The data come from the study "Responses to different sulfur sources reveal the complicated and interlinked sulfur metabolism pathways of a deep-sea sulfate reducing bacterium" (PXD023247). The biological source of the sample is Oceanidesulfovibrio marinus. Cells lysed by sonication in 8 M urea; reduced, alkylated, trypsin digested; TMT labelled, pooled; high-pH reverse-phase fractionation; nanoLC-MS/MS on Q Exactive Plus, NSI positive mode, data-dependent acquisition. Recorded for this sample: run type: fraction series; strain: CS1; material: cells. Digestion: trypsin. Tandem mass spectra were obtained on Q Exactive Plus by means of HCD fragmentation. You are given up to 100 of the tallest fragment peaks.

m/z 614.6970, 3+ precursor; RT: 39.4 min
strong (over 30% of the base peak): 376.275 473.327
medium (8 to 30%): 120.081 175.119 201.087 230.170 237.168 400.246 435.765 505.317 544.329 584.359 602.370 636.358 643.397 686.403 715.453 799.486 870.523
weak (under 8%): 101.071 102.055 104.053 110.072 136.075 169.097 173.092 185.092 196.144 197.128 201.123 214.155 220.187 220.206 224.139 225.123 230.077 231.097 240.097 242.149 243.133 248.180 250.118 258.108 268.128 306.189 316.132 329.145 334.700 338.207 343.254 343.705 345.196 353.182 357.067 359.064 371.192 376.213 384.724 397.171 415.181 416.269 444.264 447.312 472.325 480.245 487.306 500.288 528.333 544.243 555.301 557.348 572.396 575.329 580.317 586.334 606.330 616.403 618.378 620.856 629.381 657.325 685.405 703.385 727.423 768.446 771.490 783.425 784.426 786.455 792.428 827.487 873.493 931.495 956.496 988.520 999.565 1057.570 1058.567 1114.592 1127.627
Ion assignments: y1 +K(+229.16) 376.275, y2 +P 473.327, y2++ 237.168, y3 +E 602.370, y4 +L 715.453, b1 +(+229.16)-L 343.254, b3 +AN 528.333, b4 +T 629.381, b5 +G 686.403, b6 +L 799.486, b7 +A 870.523, b8 +E 999.565, b9 +Q 1127.627, y3-H2O 584.359, a6 771.490, internal-GLA 242.149, internal-AEQ 329.145, internal-EQL-H2O 353.182, internal-EQL 371.192, imm Q 101.071, imm E 102.055, tag ion 230.170
Peptide: (+229.16)-LANTGLAEQLEPK(+229.16) (near certain, 99%)
Modifications: a TMT 6/10/11-plex tag on the N-terminus and a TMT 6/10/11-plex tag on K13
Theoretical neutral mass: 1841.0664 Da
Protein match: Molybdate ABC transporter substrate-binding protein (modA, A0A6P1ZBT7)
Species: Oceanidesulfovibrio marinus
Precursor neutral mass: 1841.069 Da
Cleavage: one end was not made by the enzyme
Order not fixed by the main ion series: A2-N3